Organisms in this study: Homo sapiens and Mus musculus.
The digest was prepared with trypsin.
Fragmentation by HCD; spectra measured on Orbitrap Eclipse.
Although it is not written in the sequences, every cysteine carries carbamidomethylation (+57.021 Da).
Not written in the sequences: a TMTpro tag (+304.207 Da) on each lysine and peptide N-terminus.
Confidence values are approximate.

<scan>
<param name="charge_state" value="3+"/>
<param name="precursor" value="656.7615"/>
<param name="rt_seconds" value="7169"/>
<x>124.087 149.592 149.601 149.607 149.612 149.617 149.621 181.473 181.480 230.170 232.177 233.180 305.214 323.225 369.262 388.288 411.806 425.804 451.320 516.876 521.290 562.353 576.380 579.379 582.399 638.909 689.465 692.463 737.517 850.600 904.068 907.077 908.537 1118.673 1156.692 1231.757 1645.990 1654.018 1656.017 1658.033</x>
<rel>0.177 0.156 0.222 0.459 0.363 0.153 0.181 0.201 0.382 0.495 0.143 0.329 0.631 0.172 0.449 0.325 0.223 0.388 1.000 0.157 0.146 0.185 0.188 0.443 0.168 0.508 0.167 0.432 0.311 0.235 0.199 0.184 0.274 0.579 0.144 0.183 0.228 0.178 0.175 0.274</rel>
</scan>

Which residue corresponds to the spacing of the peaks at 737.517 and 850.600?
It works out to 113.083, which fits leucine or isoleucine (L/I) (residue mass 113.084).

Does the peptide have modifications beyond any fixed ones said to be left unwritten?
The answer is no.

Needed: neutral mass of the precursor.
1967.263 Da, i.e. (m/z − 1.00728) × 3.

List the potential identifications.
KLPLTDLQK (99%)

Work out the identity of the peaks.
whole tag	305.214
b1^2	369.262
b2^2	425.804
y1	451.320
y2-NH3	562.353
y2	579.379
b6^2	638.909
y3	692.463
b1	737.517
b2	850.600
y5	908.537
y7	1118.673
y8	1231.757